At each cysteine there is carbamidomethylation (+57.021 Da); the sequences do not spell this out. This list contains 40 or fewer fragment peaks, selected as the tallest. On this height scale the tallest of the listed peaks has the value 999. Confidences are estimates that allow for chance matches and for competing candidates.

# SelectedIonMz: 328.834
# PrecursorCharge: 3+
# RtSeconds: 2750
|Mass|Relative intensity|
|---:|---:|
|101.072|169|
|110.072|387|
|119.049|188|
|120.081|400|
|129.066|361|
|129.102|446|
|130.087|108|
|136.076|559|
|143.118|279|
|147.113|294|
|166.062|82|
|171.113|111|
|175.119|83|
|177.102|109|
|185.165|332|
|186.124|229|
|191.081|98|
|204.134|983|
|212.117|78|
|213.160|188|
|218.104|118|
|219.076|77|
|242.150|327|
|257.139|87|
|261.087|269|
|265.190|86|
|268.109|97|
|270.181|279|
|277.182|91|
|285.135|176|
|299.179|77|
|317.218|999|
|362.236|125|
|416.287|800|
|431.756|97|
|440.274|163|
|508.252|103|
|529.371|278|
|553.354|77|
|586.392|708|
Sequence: unidentified

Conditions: Organism(s): Homo sapiens. The sample: material: CD4+ T helper cells (TH0 culture); treatment: UV crosslinking; extract: oligo-dT RNA interactome capture eluate, RNase treated. enzyme=trypsin. The fragmentation method was HCD, and the measurements were made on Q Exactive HF.